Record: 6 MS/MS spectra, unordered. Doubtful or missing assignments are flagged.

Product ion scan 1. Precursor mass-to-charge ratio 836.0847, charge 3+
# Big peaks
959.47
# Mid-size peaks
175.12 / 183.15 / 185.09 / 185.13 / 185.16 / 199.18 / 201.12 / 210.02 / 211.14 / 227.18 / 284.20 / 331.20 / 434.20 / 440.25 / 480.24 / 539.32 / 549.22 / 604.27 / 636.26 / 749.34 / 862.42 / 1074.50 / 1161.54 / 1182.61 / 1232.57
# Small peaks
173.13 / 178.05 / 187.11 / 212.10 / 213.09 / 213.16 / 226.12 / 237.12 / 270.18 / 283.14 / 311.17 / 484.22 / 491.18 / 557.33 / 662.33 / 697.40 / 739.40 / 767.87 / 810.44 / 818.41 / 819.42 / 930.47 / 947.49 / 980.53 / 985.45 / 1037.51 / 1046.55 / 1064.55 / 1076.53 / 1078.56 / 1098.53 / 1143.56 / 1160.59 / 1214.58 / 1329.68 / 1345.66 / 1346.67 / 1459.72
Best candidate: ALVSSVIDNFNIASDPLISDSGDR isolated at M+1
Probability: 90%
Fragment ions:
internal-IS-CO 173.13
y1+ 175.12
internal-PL-CO 183.15
internal-DP-CO 185.09
b2+ 185.13
internal-LV-CO 185.16
internal-VS 187.11
internal-LI-CO 199.18
internal-IS 201.12
internal-PL 211.14
internal-DP 213.09
internal-LV 213.16
internal-LI 227.18
b3+ 284.20
y4+ 434.20
b5-H2O+ 440.25
y9++ 480.24
internal-DNFN 491.18
b6-H2O+ 539.32
y5+ 549.22
b6+ 557.33
y6+ 636.26
y7+ 749.34
y8+ 862.42
y9+ 959.47
b10+ 1046.55
y10+ 1074.50
b11-NH3+ 1143.56
b11+ 1160.59
y11+ 1161.54
y12+ 1232.57
y13+ 1345.66
y13+ iso1 1346.67

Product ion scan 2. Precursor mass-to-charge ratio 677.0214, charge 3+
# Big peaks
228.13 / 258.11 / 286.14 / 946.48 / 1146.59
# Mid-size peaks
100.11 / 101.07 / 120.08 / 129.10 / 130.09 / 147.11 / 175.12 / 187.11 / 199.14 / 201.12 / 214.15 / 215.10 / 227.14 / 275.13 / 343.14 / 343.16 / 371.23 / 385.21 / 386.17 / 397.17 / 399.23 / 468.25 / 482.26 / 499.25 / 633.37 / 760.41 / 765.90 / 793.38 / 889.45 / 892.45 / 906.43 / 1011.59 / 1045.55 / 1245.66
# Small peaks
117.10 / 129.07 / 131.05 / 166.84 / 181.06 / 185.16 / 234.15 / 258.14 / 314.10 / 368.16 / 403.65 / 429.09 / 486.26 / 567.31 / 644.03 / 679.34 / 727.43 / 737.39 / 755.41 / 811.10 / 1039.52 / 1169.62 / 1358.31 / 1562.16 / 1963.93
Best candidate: [+43.0058]-DVQIGDIVTVGEC[+57.0215]RPLSK
Probability: 99%
Fragment ions:
imm(Q) 101.07
y1-H2O+ 129.10
y1-NH3+ 130.09
a1+ 131.05
y1+ 147.11
internal-VT 201.12
internal-VQ 228.13
y2+ 234.15
b2+ 258.11
internal-TVG 258.14
internal-IGD 286.14
b3-H2O+ 368.16
internal-GDIV 385.21
b3+ 386.17
internal-IGDI 399.23
b4+ 499.25
y13++ 737.39
y6+ 760.41
y14++ 765.90
b14++ 793.38
y7+ 889.45
y8+ 946.48
y9+ 1045.55
y10+ 1146.59
y11+ 1245.66

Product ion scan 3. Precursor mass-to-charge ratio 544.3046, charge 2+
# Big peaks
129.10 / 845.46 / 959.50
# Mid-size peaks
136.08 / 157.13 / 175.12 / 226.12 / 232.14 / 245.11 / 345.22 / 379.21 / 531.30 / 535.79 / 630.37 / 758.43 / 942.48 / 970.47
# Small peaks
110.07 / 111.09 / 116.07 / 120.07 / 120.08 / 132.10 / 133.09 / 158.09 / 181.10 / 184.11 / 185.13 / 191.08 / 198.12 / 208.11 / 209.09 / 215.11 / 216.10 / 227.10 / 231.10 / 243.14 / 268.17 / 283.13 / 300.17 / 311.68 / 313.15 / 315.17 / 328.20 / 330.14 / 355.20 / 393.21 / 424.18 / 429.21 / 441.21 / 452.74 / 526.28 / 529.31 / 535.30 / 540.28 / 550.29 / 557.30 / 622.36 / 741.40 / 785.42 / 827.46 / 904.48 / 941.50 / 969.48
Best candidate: KNSQVWLGR
Probability: 99%
Fragment ions:
y1-NH3+ 158.09
y1+ 175.12
y2-NH3+ 215.11
internal-SQ 216.10
b2-NH3+ 226.12
y2+ 232.14
b2+ 243.14
internal-WL 300.17
b3-NH3+ 313.15
internal-SQV 315.17
y3-NH3+ 328.20
internal-NSQ 330.14
y3+ 345.22
internal-NSQV 429.21
b4-NH3+ 441.21
a5+ 529.31
y4+ 531.30
parent-H2O++ 535.30
parent-NH3++ 535.79
b5-NH3+ 540.28
b5+ 557.30
y5+ 630.37
y6-NH3+ 741.40
y6+ 758.43
y7-H2O+ 827.46
y7+ 845.46
y8-H2O+ 941.50
y8-NH3+ 942.48
y8+ 959.50

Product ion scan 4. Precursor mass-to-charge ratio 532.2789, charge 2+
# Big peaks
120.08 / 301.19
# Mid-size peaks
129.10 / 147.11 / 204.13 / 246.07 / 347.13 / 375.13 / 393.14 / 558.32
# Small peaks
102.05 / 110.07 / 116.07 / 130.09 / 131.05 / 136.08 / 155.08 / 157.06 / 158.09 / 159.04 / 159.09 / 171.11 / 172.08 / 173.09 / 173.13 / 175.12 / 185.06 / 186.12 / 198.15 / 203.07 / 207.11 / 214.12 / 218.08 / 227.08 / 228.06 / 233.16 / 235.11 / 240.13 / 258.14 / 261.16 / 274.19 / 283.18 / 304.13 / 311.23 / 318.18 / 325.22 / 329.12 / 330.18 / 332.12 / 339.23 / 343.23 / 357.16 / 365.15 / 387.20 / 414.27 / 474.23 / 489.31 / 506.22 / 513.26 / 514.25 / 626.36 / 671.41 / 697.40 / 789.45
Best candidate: [+43.0058]-DSFLGSIPGK
Probability: 99%
Fragment ions:
imm(F) 120.08
y1-H2O+ 129.10
y1-NH3+ 130.09
a1+ 131.05
y1+ 147.11
internal-PG 155.08
b1+ 159.04
internal-LG 171.11
y2-H2O+ 186.12
y2+ 204.13
internal-SF-CO 207.11
a2+ 218.08
b2-H2O+ 228.06
internal-FL-CO 233.16
internal-SF 235.11
internal-LGS-H2O 240.13
b2+ 246.07
internal-LGS 258.14
internal-FL 261.16
y3-H2O+ 283.18
y3+ 301.19
internal-FLG 318.18
a3+ 365.15
b3-H2O+ 375.13
b3+ 393.14
y4+ 414.27
b4+ 506.22
y6+ 558.32
y7+ 671.41

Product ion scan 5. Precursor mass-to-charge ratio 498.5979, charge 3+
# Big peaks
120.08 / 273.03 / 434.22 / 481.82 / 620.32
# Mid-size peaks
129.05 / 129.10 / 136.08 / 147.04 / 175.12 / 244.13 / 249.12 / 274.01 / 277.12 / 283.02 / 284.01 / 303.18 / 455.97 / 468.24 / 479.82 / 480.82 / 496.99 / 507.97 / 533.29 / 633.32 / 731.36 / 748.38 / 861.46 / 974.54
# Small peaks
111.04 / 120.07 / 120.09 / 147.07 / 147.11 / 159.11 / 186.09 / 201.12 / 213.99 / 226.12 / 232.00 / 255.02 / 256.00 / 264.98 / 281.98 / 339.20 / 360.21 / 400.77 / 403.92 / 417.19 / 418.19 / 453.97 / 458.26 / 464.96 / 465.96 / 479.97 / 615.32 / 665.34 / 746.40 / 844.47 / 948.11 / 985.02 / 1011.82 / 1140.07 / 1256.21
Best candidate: FEDKLIQSVMGAR
Probability: 99%
Fragment ions:
imm(F) 120.08
y1+ 175.12
internal-DK 244.13
a2+ 249.12
b2+ 277.12
y3+ 303.18
y4-NH3+ 417.19
y4+ 434.22
y5+ 533.29
b5-H2O+ 615.32
y6+ 620.32
b5+ 633.32
y12-NH3++ 665.34
y7-NH3+ 731.36
b6+ 746.40
y7+ 748.38
y8+ 861.46
y9+ 974.54

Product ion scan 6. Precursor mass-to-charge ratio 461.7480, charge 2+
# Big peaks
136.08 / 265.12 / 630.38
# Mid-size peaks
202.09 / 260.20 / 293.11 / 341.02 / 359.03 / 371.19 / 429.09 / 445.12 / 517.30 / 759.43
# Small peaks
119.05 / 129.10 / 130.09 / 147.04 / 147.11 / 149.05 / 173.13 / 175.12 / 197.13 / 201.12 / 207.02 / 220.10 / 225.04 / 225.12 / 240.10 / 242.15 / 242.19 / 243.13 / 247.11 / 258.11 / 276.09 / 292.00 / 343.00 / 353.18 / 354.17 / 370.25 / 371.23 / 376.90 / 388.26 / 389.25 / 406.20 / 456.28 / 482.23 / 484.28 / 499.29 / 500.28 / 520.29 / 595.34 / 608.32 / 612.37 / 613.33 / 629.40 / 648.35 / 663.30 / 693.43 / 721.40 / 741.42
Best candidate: YELQ[+0.9840]QIK
Probability: 65%
Runners-up: YEIQ[+0.9840]QLK [30%]
Mass alone cannot separate the I and L versions.
Fragment ions (first sequence):
y1-H2O+ 129.10
y1-NH3+ 130.09
imm(Y) 136.08
y1+ 147.11
internal-EL-H2O 225.12
internal-QI 242.15
y2-H2O+ 242.19
internal-EL 243.13
internal-Q[+0.9840]Q 258.11
y2+ 260.20
a2+ 265.12
b2+ 293.11
y3-H2O+ 370.25
internal-LQ[+0.9840]Q 371.19
y3-NH3+ 371.23
y3+ 388.26
b3+ 406.20
internal-LQ[+0.9840]QI 484.28
y4-H2O+ 499.29
y4+ 517.30
y5+ 630.38
b5+ 663.30
y6-H2O+ 741.42
y6+ 759.43

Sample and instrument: This one is from Homo sapiens. Peptides were generated by digestion with trypsin. Fragmentation: HCD.